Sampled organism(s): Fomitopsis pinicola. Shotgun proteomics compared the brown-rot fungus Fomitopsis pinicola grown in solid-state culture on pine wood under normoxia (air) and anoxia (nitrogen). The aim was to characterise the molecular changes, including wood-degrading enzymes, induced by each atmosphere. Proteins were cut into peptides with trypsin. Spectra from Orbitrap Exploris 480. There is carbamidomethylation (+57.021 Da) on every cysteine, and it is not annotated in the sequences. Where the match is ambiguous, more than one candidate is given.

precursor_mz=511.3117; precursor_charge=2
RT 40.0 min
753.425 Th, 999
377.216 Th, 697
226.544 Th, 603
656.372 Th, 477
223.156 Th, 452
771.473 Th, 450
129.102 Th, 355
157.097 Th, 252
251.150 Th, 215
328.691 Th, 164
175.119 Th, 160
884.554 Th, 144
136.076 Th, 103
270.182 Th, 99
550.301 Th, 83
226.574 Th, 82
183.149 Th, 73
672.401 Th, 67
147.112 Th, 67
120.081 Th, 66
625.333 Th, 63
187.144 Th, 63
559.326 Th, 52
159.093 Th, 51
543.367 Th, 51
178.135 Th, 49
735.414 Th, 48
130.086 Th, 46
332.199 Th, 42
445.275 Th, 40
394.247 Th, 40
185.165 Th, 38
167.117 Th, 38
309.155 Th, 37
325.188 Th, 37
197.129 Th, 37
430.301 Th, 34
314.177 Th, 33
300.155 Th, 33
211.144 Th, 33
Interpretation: HIVEALLAR, 0.99
Chemical formula: C46H80N14O12; Share of listed intensity explained: 26%; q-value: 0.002; Measured neutral mass: 1020.609 Da
Explained peaks:
223.16 a2
771.47 y7
251.15 b2
175.12 y1
884.55 y8
550.30 b5
672.40 y6
543.37 y5
332.20 b6^2
300.16 VEA internal
Probable second peptide in the scan: GVLPPNLQGK (2+, m/z 511.80): y1 147.11, b2 157.10, b3 270.18, y4 445.28, y6 656.37, y7 753.43